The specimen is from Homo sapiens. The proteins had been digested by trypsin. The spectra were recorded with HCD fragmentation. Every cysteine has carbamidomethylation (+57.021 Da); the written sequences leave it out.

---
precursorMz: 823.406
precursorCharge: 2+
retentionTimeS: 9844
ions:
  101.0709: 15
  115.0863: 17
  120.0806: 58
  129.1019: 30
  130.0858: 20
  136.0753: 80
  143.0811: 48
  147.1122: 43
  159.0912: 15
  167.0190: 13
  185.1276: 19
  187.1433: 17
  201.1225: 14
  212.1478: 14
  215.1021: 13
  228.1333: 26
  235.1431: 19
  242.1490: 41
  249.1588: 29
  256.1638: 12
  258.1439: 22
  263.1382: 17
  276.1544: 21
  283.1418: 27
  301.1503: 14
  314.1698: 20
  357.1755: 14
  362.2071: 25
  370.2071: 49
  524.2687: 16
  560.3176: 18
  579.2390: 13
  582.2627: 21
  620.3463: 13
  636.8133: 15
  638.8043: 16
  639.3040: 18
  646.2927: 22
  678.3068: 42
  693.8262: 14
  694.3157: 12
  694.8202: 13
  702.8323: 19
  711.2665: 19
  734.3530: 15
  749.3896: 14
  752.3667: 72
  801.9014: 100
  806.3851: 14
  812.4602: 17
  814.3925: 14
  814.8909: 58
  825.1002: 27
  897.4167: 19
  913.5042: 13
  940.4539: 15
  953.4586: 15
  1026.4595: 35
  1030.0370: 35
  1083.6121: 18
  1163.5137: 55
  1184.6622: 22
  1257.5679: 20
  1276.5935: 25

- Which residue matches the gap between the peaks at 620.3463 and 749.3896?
  The peaks are 129.0433 apart, matching glutamate (E) with residue mass 129.0426.

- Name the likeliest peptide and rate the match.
  [Carbamyl]-VVQLHEYSEELEK
Chance of being right: 99%
Alternative assignments: nothing close

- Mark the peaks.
    101.07 imm(Q)
  115.09 a1
  129.10 y1-H2O
  130.09 y1-NH3
  136.08 imm(Y)
  143.08 b1
  147.11 y1
  228.13 int. VQ
  242.15 b2
  258.14 y2-H2O
  276.15 y2
  370.21 b3
  582.26 y9^2
  620.35 b5
  638.80 y10^2
  639.30 y10^2 M+1
  693.83 y11-H2O^2
  694.32 y11-NH3^2
  694.82 y11-NH3^2 M+1
  702.83 y11^2
  734.35 y6
  749.39 b6
  752.37 y12^2
  814.39 precursor-H2O^2
  814.89 precursor-NH3^2
  897.42 y7
  1026.46 y8
  1163.51 y9
  1257.57 b10
  1276.59 y10

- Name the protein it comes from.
  Structural maintenance of chromosomes protein 1A (SMC1A, Q14683), residues 111 to 123.